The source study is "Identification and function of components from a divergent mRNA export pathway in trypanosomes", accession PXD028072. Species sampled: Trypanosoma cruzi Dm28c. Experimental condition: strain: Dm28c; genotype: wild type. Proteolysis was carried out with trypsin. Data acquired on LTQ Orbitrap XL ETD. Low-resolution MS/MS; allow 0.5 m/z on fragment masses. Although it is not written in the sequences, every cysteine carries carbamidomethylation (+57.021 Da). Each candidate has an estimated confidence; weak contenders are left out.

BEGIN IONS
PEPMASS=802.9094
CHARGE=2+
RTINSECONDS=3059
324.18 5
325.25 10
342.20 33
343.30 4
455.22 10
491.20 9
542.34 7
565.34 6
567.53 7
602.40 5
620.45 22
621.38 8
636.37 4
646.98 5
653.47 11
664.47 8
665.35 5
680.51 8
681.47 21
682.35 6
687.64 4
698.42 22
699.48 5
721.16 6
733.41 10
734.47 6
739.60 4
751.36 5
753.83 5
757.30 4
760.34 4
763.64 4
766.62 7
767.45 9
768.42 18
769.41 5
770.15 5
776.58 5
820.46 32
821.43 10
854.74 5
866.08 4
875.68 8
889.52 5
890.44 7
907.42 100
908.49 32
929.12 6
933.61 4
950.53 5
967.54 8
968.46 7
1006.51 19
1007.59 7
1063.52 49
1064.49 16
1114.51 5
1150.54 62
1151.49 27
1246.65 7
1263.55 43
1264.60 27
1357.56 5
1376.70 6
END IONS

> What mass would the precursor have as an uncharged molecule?
It is 1603.804 Da, since (m/z − 1.00728) × 2 gives that value.

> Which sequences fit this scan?
NNILSGVSSIENETK - confident, 99%

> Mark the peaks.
{"324.18": "b3-H2O", "325.25": "b3-NH3", "342.20": "b3", "455.22": "b4", "491.20": "y4", "542.34": "b5", "620.45": "y5", "621.38": "y5 isotope", "681.47": "b7-NH3", "682.35": "b7-NH3 isotope", "698.42": "b7", "699.48": "b7 isotope", "733.41": "y6", "734.47": "y6 isotope", "767.45": "b8-H2O", "768.42": "b8-NH3", "769.41": "b8-NH3 isotope", "820.46": "y7", "821.43": "y7 isotope", "889.52": "y8-H2O", "890.44": "y8-NH3", "907.42": "y8", "908.49": "y8 isotope", "967.54": "b10-H2O", "1006.51": "y9", "1007.59": "y9 isotope", "1063.52": "y10", "1064.49": "y10 isotope", "1114.51": "b11", "1150.54": "y11", "1151.49": "y11 isotope", "1246.65": "y12-NH3", "1263.55": "y12", "1264.60": "y12 isotope", "1357.56": "b13", "1376.70": "y13"}

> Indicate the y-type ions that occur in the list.
y4, y5, y6, y7, y8, y9, y10, y11, y12 and y13.

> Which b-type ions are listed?
b3, b4, b5, b7, b11 and b13.

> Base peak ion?
What appears at m/z 907.42 is y8, namely the last 8 residues (SSIENETK), charge 1+.